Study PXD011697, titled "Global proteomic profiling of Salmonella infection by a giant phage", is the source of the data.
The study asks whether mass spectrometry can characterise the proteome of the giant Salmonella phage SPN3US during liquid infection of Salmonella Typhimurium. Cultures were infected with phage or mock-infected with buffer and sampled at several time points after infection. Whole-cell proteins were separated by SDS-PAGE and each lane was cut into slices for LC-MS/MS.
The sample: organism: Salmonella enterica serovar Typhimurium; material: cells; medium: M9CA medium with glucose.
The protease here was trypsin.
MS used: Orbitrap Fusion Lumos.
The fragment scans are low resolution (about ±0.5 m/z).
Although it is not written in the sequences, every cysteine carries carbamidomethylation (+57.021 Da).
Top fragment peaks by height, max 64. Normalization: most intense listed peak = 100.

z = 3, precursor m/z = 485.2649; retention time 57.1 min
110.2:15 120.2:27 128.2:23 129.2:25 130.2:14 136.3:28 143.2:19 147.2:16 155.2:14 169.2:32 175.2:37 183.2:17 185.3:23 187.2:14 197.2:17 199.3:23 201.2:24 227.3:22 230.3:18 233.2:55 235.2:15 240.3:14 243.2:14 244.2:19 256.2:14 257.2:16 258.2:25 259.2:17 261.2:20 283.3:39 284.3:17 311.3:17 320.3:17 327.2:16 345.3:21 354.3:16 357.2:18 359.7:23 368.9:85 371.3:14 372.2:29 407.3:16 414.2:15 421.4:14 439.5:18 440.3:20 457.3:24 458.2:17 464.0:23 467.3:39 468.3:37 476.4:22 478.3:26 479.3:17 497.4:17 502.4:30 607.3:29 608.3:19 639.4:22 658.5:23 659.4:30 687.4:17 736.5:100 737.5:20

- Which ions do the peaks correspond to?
  175.2: y1 +R
502.4: y4 +TLL
639.4: y5 +H
736.5: y6 +P
368.9: y6^2+
497.4: y9^2+ +SGI
261.2: b2 +M[+15.9949]L
233.2: a2
110.2: immonium H
737.5: y6 iso1

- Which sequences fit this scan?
  M[+15.9949]LAESGIPHTLLR (0.99)

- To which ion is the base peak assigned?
  It is y6 at m/z 736.5: the last 6 residues (PHTLLR), charge 1+.